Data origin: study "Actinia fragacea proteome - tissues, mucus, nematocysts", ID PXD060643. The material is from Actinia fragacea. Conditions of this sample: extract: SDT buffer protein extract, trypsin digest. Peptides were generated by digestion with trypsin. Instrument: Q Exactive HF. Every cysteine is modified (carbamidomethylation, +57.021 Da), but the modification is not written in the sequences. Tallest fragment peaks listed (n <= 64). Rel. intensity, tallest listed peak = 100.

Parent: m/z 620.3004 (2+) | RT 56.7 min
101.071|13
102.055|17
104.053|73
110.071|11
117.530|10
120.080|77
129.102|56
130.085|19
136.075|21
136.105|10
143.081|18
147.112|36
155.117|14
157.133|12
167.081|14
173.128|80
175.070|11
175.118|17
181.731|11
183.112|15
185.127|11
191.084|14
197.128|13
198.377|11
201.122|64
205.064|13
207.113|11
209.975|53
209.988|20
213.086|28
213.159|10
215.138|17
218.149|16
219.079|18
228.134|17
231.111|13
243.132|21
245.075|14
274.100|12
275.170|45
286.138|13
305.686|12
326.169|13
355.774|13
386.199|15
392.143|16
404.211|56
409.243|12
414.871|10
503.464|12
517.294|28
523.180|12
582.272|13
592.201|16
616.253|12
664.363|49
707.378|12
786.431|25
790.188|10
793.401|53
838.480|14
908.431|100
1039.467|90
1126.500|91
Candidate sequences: {"LSMDEFIEGAK": "99%"}
Molecular formula: C54H86N12O19S | Calculated monoisotopic mass: 1238.5853 Da | Error: +0.8 ppm | Matched intensity: 66% | Cleavages seen: 10 of 10 | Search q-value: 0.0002 | From protein: Neurocalcin homolog isoform X1 (LOC116305731, A0A6P8IWQ5) | Residues the ladder does not order: none
Explained peaks:
147.112 y1
218.149 y2
275.170 y3
404.211 y4
517.294 y5
664.363 y6
793.401 y7
908.431 y8
1039.467 y9
1126.500 y10
201.122 b2
129.102 y1-18
130.085 y1-17
386.199 y4-18
183.112 b2-18
173.128 a2
191.084 int SM-28
215.138 int IE-28
219.079 int SM
243.132 int IE
245.075 int DE
392.143 int DEF
523.180 int MDEF
102.055 Imm-E
104.053 Imm-M
120.080 Imm-F